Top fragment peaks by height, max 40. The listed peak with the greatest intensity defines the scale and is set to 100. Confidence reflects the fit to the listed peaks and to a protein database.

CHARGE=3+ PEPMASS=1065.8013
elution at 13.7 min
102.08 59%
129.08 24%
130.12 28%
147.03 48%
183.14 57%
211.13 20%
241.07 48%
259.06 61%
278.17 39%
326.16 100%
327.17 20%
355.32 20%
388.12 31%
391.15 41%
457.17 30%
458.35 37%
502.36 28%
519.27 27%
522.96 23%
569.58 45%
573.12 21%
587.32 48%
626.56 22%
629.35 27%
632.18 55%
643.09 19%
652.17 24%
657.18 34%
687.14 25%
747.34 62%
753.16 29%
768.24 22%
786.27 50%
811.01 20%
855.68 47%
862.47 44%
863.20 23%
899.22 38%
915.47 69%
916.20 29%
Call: IEREEEEEEEALPLDMM[+15.9949]DEDDLQLMK
Probability: 0.50
Other possibilities: IEREEEEEEEALPLDM[+15.9949]MDEDDLQLMK (confidence 0.45)
These differ only in where the modification sits.
Observed mass: 3194.382 Da
Peak labels, assuming the first: 147.03 = y1, 278.17 = y2, 391.15 = y3, 519.27 = y4, 632.18 = y5, 747.34 = y6, 862.47 = y7, 855.68 = y14++, 657.18 = b5, 786.27 = b6, 915.47 = b7, 458.35 = b7++, 522.96 = b8++, 587.32 = b9++, 652.17 = b10++, 687.14 = b11++, 129.08 = y1-H2O, 130.12 = y1-NH3, 768.24 = b6-H2O, 629.35 = a5

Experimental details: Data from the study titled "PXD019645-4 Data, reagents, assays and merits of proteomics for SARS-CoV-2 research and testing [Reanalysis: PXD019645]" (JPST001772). Proteins were proteolysed with trypsin. Instrument used: Orbitrap Fusion Lumos. Expect fragment mass errors of up to 0.5 m/z.